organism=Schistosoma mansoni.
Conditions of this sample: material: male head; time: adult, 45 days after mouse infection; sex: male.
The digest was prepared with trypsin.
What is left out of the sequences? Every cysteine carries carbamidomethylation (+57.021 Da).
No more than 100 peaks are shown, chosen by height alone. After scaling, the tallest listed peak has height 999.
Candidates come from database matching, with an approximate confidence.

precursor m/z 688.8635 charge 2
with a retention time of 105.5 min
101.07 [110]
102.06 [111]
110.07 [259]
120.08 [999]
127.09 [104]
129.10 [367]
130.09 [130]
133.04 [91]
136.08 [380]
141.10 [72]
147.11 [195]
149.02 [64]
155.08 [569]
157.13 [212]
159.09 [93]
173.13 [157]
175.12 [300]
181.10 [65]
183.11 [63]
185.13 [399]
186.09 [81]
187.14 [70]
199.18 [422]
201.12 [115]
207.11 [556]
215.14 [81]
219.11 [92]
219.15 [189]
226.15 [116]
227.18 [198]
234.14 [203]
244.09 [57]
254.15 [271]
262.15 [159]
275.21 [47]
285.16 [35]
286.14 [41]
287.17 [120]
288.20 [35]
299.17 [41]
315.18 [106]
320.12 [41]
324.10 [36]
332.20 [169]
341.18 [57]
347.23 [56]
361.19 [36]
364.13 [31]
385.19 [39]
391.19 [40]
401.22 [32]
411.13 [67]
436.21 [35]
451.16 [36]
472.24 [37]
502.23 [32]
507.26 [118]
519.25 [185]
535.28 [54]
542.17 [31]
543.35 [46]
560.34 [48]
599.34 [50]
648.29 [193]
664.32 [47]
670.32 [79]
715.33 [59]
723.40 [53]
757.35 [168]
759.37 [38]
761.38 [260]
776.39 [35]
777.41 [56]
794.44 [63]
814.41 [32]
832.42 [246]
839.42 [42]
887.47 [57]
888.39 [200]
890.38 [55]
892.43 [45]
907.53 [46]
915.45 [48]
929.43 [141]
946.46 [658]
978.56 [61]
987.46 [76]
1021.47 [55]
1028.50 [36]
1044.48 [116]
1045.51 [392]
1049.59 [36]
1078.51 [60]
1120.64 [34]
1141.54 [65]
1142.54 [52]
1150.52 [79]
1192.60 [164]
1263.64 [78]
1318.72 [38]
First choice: IAFVNALEQESR (0.99)
Formula: C60H97N17O20; Calculated mass: 1375.7096 Da; Precursor error: +2.1 ppm; Share of listed intensity explained: 35%; Cleavages seen: 11 of 11; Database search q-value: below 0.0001; Observed mass: 1375.712 Da; Order taken from the database: none
Labelled peaks:
175.12  y1
262.15  y2
391.19  y3
519.25  y4
648.29  y5
761.38  y6
832.42  y7
946.46  y8
1192.60  y10
1263.64  y11
185.13  b2
332.20  b3
502.23  y4-17
814.41  y7-18
929.43  y8-17
1028.50  y9-17
157.13  a2
285.16  int. VNA
299.17  int. NAL
101.07  imm. Q
102.06  imm. E
120.08  imm. F
Probable co-eluting peptide: SFPGVMSYCISK/2 at m/z 688.32, with y1 147.11, y2 234.14, y3 347.23, y4 507.26, y5 670.32, y6 757.35, y8 987.46, y9 1044.48, y10 1141.54